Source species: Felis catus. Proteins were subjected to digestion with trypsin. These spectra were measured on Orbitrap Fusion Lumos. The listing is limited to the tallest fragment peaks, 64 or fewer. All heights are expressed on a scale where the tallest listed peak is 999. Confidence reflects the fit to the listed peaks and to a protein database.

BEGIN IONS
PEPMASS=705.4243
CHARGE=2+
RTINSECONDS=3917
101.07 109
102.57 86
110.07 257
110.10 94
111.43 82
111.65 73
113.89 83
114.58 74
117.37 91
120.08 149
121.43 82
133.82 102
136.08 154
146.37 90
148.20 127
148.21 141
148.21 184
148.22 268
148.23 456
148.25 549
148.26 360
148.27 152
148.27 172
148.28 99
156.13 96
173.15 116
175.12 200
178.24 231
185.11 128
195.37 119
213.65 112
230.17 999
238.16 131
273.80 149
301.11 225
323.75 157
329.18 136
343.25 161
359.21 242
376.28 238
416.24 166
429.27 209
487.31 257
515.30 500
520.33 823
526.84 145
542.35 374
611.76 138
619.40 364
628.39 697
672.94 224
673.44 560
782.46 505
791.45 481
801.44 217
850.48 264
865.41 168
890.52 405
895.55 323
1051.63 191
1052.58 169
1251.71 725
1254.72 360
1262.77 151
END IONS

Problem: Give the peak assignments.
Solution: {"Y immonium": 136.08, "tag ion": 230.17, "b1": 359.21, "y1": 376.28, "b2": 416.24, "a3": 487.31, "b3": 515.30, "y3": 520.33, "y4": 619.40, "b4": 628.39, "y5": 782.46, "b5": 791.45, "b6": 890.52, "y6": 895.55, "y8": 1051.63}

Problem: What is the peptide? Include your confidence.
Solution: {"(tmt)-EGVLYVGSK(tmt)": 0.99}

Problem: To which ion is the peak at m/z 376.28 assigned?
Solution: The ion y1 accounts for m/z 376.28: the last residue (K), charge 1+.

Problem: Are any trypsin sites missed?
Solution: No site was missed.